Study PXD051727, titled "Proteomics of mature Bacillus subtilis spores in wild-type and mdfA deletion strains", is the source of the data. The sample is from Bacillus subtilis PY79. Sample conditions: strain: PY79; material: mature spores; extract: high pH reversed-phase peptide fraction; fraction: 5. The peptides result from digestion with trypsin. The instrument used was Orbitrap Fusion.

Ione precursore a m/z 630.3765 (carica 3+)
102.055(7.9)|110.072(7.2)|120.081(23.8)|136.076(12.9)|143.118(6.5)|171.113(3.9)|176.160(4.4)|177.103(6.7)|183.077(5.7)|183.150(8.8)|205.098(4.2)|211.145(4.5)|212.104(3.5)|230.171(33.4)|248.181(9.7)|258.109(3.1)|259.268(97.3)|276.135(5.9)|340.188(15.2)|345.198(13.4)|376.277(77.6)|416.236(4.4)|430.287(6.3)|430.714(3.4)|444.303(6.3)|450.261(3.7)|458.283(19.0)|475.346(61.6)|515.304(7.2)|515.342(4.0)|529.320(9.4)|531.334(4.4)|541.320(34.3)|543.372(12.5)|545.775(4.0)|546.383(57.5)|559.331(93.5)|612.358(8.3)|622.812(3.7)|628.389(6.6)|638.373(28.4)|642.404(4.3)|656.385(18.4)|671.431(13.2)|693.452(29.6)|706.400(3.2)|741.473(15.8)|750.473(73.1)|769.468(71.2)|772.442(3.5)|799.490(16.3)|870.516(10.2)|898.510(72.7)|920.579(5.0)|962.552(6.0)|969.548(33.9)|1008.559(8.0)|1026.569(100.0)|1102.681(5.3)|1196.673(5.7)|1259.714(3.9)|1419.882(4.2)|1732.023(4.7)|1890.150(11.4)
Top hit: [+229.1629]-DITPIEAGIGFAVK[+229.1629] (firm)
PTMs: a TMT 6/10/11-plex tag on the N-terminus and a TMT 6/10/11-plex tag on K14 | Formula: C82[13C]8H147N17[15N]2O24 | Explained intensity: 77% | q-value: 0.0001 | Taxon: Bacillus subtilis | Stretches of unproven order: none
What each peak is: 376.277 is y1 +K[+229.1629], 475.346 is y2 +V, 546.383 is y3 +A, 693.452 is y4 +F, 750.473 is y5 +G, 920.579 is y7 +GI, 345.198 is b1 +[+229.1629]-D, 458.283 is b2 +I, 559.331 is b3 +T, 656.385 is b4 +P, 769.468 is b5 +I, 898.510 is b6 +E, 969.548 is b7 +A, 1026.569 is b8 +G, 1196.673 is b10 +IG, 541.320 is b3-18, 638.373 is b4-18, 1008.559 is b8-18, 430.287 is a2, 531.334 is a3, 628.389 is a4, 741.473 is a5, 870.516 is a6, 143.118 is internal GI-28, 171.113 is internal GI, 177.103 is internal GF-28, 183.150 is internal PI-28, 205.098 is internal GF, 211.145 is internal PI, 258.109 is internal EAG, 276.135 is internal GFA, 340.188 is internal PIE, 102.055 is imm E, 120.081 is imm F, 230.171 is intact tag